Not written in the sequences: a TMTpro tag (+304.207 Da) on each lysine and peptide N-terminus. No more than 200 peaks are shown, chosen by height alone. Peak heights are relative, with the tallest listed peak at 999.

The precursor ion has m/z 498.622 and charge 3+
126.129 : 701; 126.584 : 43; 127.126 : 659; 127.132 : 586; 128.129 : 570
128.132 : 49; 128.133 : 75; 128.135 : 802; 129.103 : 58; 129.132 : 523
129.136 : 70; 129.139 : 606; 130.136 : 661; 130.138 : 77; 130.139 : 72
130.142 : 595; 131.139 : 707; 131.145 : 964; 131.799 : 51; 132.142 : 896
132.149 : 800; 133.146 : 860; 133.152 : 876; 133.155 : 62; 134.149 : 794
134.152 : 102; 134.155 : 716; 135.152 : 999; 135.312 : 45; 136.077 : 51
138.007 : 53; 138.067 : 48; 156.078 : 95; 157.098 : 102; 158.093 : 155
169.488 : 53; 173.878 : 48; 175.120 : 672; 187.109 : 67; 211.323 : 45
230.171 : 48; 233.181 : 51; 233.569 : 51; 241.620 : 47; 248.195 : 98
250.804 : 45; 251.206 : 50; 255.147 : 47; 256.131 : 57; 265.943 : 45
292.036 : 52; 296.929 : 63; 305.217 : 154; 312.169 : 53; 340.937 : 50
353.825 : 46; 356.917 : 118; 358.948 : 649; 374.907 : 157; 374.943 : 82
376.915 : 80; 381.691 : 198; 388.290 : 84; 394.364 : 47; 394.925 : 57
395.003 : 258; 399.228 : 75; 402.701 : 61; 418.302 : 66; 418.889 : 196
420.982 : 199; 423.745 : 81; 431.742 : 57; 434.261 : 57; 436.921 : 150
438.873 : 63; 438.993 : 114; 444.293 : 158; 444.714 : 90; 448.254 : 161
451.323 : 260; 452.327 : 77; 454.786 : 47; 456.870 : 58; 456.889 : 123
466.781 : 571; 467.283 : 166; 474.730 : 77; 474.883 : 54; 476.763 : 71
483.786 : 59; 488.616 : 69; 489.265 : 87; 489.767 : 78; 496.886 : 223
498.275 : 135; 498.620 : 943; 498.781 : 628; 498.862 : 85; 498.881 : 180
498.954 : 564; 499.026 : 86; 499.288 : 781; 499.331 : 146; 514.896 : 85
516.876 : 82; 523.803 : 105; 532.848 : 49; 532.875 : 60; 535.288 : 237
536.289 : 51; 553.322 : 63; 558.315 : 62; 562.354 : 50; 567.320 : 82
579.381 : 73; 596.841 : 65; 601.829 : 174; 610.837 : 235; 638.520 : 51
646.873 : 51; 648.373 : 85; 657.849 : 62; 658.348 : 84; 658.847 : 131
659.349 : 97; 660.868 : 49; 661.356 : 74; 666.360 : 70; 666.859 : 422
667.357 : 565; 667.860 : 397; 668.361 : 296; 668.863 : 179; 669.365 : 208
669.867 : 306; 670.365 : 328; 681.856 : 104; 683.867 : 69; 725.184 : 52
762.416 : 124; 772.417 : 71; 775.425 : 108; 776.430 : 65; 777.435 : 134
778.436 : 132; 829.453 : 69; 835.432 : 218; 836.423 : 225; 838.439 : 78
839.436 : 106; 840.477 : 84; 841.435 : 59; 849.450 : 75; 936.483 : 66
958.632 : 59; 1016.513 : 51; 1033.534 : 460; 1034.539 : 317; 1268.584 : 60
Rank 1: RPSSNLSSSVR
Match probability: 99%
Chemical formula: C55[13C]7H109N19[15N]2O21; Cleavages seen: 10 of 10; From protein: G patch domain-containing protein 2 (Gpatch2, Q7TQC7); Position in protein: 126-136; Organism: Mus musculus; Neutral mass: 1492.844 Da; Stretches of unproven order: none
Ions assigned:
* 175.120 = y1
* 448.254 = y4
* 535.288 = y5
* 648.373 = y6
* 762.416 = y7
* 849.450 = y8
* 936.483 = y9
* 1033.534 = y10
* 423.745 = b5^2+
* 523.803 = b7^2+
* 567.320 = b8^2+
* 610.837 = b9^2+
* 158.093 = y1-17
* 1016.513 = y10-17
* 829.453 = b5-17
* 558.315 = b8-18^2+
* 601.829 = b9-18^2+
* 498.620 = precursor^3+
* 305.217 = tag ion
* 126.129 = reporter
* 127.126 = reporter
* 127.132 = reporter
* 128.129 = reporter
* 128.132 = reporter
* 128.133 = reporter
* 128.135 = reporter
* 129.132 = reporter
* 129.136 = reporter
* 129.139 = reporter
* 130.136 = reporter
* 130.138 = reporter
* 130.139 = reporter
* 130.142 = reporter
* 131.139 = reporter
* 131.145 = reporter
* 132.142 = reporter
* 132.149 = reporter
* 133.146 = reporter
* 133.152 = reporter
* 133.155 = reporter
* 134.149 = reporter
* 134.152 = reporter
* 134.155 = reporter
* 135.152 = reporter
* 536.289 = y5 isotope
* 1034.539 = y10 isotope

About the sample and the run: Organism(s): Mus musculus. Sample details: run type: fraction series; material: cerebellum; fraction: 54. Digestion protease: trypsin. The measurements used Orbitrap Exploris 480 as the mass spectrometer and HCD for fragmentation.